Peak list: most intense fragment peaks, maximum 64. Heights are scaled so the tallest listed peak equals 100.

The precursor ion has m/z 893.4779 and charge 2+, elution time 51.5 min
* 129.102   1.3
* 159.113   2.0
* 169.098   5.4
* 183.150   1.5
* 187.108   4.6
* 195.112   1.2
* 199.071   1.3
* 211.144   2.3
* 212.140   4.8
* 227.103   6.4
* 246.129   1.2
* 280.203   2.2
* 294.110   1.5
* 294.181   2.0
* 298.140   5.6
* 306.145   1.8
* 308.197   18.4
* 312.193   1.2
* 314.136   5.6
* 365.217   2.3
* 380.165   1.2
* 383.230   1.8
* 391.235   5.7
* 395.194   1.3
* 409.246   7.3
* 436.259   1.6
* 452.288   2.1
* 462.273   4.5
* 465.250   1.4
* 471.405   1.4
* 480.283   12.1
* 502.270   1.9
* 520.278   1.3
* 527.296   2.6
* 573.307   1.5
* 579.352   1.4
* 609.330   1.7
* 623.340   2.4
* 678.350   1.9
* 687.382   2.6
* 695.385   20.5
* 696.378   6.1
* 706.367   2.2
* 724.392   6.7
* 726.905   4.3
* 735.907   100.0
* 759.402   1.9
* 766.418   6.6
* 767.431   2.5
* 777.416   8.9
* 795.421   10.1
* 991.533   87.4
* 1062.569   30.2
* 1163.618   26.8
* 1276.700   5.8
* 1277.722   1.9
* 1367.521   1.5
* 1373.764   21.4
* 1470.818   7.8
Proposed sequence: VSEPPLTAPQAPAPTGPR
Estimated confidence: 99%
Modifications: none
Elemental formula: C79H128N22O25
Precursor mass error: -0.5 ppm
Intensity explained: 88%
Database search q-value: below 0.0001
Source protein: DUF4177 domain-containing protein (Pden_1927, A1B3C7)
Protein positions: 140-157
Taxon: Paracoccus denitrificans
Order taken from the database: V1-S2, P9-Q10, P12-A13, P14-R18
Marked peaks:
ion	m/z
a2	159.113
b2-H2O	169.098
int(PL-CO)	183.150
b2	187.108
int(PP)	195.112
int(PL)	211.144
int(EP)	227.103
int(PLT-H2O)	294.181
b3-H2O	298.140
int(PPL)	308.197
int(PLT)	312.193
int(SEP)	314.136
int(PLTA)	383.230
b4-H2O	395.194
int(PPLT)	409.246
int(PPLTA)	480.283
y5	527.296
y12-H2O^2	573.307
b6	623.340
y14^2	687.382
y7	695.385
b7	724.392
y15-H2O^2	726.905
y15^2	735.907
y8	766.418
a8	767.431
b8-H2O	777.416
b8	795.421
y10	991.533
y11	1062.569
y12	1163.618
y13	1276.700
y14	1373.764
y15	1470.818

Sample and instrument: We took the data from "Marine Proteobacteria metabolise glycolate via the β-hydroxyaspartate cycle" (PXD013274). The specimen is from Paracoccus denitrificans PD1222. Conditions of this sample: strain: PD1222; material: cells; time: mid-exponential phase; extract: SDS lysate, tryptic peptides (SP3). Proteins were digested with trypsin. MS instrument: Q Exactive.